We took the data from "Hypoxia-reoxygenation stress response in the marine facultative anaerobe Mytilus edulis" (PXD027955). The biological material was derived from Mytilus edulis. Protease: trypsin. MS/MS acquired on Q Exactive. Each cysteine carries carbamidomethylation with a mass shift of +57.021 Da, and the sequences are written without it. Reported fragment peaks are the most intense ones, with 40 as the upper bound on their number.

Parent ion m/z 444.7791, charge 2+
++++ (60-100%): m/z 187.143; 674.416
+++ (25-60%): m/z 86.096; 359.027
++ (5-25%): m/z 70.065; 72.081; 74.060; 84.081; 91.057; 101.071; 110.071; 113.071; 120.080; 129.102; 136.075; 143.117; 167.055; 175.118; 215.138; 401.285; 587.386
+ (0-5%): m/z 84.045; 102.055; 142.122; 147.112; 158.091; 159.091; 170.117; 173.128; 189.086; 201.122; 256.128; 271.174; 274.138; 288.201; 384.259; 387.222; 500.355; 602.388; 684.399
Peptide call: TLSSVLLR
How sure: 0.99
Mods: none
Calculated monoisotopic mass: 887.5440 Da
Precursor error: -0.4 ppm
Bonds covered: 6 of 7
Source protein: IPO5 (MEDL_68270, A0A8S3VRB9)
Location: 57-64
Measured neutral mass: 887.544 Da
Stretches of unproven order: T1-L2
Assigned peaks:
187.143,a2
674.416,y6
86.096,Imm-L/I
175.118,y1
72.081,Imm-V
215.138,b2
587.386,y5
74.060,a1
401.285,y3
500.355,y4
173.128,int(LS-28)
256.128,int(SSV-18)
274.138,int(SSV)
387.222,int(LSSV)
288.201,y2
384.259,y3-17
271.174,y2-17
201.122,int(LS)
158.091,y1-17